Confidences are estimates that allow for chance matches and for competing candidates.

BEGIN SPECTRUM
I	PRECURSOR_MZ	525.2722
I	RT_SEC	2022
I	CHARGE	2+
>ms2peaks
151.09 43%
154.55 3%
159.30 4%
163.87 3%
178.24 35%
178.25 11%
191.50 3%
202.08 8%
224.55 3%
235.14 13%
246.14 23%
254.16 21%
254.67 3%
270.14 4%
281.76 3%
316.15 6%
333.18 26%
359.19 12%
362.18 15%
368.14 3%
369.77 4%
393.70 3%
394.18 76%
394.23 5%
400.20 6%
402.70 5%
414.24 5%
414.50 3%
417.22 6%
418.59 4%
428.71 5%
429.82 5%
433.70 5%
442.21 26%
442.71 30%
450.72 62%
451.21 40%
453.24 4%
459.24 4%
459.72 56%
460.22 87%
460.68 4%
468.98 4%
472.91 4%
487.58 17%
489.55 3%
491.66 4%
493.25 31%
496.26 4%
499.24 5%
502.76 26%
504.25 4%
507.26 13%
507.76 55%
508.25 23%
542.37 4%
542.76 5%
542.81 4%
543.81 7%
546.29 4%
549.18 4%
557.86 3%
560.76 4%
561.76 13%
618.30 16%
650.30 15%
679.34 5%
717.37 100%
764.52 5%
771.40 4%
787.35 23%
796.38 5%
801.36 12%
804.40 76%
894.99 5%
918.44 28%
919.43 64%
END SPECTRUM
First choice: RPYSNVSNL - secure, 99%
Modified residues: none | Molecular formula: C45H72N14O15 | Precursor error: -0.3 ppm | Explained intensity: 39% | Bond coverage: 7 of 8 | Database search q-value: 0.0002 | Precursor neutral mass: 1048.530 Da | Residues the ladder does not order: R1-P2
Ions assigned: 717.37 -> b6 | 804.40 -> b7 | 450.72 -> b8-18(2+) | 459.72 -> b8(2+) | 451.21 -> b8-17(2+) | 918.44 -> b8 | 333.18 -> y3 | 246.14 -> y2 | 254.16 -> b2 | 618.30 -> b5 | 359.19 -> b6(2+) | 316.15 -> y3-17 | 400.20 -> b3-17 | 417.22 -> b3 | 796.38 -> y7 | 402.70 -> b7(2+) | 414.24 -> y4-18 | 546.29 -> y5 | 504.25 -> b4 | 393.70 -> b7-18(2+)

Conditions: Source species: Homo sapiens. The sample: material: CD34-enriched hematopoietic progenitor cells from mobilized blood; clinical group: benign (no hematological malignancy); extract: HLA class I peptides (W6/32 immunoaffinity); method: nano-LC-MS/MS, Orbitrap Fusion Lumos, CID, positive. The peptides were not produced by a protease digestion step. Method used for fragmentation: CID.